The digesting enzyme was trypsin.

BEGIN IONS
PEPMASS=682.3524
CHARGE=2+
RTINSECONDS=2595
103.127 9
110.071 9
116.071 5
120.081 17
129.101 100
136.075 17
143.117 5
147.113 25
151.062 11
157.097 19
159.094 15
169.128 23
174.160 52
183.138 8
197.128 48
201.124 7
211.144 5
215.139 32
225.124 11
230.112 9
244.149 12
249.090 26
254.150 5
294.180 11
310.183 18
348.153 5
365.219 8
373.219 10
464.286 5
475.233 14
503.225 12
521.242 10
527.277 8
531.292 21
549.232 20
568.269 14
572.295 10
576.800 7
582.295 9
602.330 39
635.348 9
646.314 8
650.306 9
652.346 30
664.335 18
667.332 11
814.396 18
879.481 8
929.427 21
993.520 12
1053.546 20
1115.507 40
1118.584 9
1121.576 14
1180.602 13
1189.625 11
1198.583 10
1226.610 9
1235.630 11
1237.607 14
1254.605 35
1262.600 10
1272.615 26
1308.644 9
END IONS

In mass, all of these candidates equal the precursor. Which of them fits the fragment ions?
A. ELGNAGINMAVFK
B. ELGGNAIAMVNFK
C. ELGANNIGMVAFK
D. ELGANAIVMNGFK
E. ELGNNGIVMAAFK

Candidate C: ELGANNIGMVAFK. The b and y ions that match come to 5 for A, 3 for B, 8 for C, 5 for D and 4 for E.

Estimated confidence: 0.99
What each peak is: 120.081: imm. F, 129.101: y1-H2O+, 147.113: y1+, 215.139: a2+, 225.124: b2-H2O+, 294.180: y2+, 365.219: y3+, 464.286: y4+, 652.346: y6+, 879.481: y8+, 993.520: y9+, 1121.576: y11+